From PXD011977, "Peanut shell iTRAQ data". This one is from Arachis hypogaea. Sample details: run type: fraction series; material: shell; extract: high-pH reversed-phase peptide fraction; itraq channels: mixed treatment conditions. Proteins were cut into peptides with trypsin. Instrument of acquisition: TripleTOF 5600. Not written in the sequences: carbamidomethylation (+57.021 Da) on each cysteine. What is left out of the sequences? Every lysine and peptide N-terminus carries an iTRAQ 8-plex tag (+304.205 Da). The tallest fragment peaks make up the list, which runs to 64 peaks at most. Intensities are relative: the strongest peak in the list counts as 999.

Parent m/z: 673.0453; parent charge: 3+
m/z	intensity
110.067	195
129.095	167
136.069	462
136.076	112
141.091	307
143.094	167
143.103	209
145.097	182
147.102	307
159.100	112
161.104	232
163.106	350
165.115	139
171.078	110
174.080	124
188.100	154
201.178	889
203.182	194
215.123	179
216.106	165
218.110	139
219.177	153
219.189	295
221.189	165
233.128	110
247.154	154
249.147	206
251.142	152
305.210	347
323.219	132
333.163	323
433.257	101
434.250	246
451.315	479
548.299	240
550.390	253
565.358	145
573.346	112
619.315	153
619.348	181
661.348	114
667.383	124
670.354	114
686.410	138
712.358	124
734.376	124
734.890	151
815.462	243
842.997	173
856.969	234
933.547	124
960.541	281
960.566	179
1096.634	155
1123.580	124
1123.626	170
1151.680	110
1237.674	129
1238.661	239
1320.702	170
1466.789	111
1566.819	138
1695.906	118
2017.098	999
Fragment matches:
y(1)	451.32
y(2)	550.39
b(1)	434.25
b(5)	960.54
b(6)	1123.63
b(7) 2+	619.32
b(9) 2+	734.38
b(10)	1566.82
b(3)-NH3	686.41
b(4)-NH3	815.46
b(8)-H2O	1320.70
b(8)-NH3 2+	661.35
imm(Y)	136.08
Matches:
* ERIEQYNTEVK	0.99
Monoisotopic mass: 2016.1101 Da
Matched intensity: 20%
Backbone bonds with an ion: 6 of 10
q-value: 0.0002
Residues whose order the peaks leave open: R2-Q5, T8-E9